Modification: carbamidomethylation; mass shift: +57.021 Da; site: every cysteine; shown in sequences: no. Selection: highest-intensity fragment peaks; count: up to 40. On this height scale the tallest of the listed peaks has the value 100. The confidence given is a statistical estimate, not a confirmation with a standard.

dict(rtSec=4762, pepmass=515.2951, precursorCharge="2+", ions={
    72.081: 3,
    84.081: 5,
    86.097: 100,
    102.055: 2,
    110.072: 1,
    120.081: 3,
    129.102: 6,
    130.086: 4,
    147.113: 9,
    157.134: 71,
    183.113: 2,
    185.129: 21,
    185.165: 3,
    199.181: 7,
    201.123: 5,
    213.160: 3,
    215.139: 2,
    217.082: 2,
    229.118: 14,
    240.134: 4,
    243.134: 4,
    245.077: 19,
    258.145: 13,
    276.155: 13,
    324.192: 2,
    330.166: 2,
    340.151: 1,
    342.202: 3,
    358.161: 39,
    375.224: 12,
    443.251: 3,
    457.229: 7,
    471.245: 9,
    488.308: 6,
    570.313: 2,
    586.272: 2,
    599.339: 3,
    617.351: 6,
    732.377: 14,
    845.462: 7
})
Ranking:
#1 ALIDELVEK, very strong
PTMs: none
Molecular formula: C46H80N10O16
Monoisotopic mass: 1028.5754 Da
Precursor error: +0.3 ppm
Share of listed intensity explained: 94%
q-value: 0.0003
Observed mass: 1028.576 Da
Identified fragments:
147.113,y1 +K
276.155,y2 +E
375.224,y3 +V
488.308,y4 +L
617.351,y5 +E
732.377,y6 +D
845.462,y7 +I
185.129,b2 +AL
129.102,y1-H2O
130.086,y1-NH3
258.145,y2-H2O
599.339,y5-H2O
157.134,a2
185.165,LV-CO internal
201.123,ID-CO internal
213.160,LV internal
215.139,EL-CO internal
217.082,DE-CO internal
229.118,ID internal
243.134,EL internal
245.077,DE internal
340.151,IDE-H2O internal
342.202,LID internal
358.161,IDE internal
457.229,DELV internal
471.245,LIDE internal
72.081,immonium V
84.081,immonium K-NH3
86.097,immonium L/I
102.055,immonium E

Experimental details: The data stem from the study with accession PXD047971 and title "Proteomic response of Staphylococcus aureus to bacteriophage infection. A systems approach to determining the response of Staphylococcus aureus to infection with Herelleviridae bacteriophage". The sample derives from Staphylococcus aureus. Sample details: strain: SA191REV (sequence type 239); material: cells; medium: LB. Peptides were produced with trypsin as the protease. Instrument used: Q Exactive HF.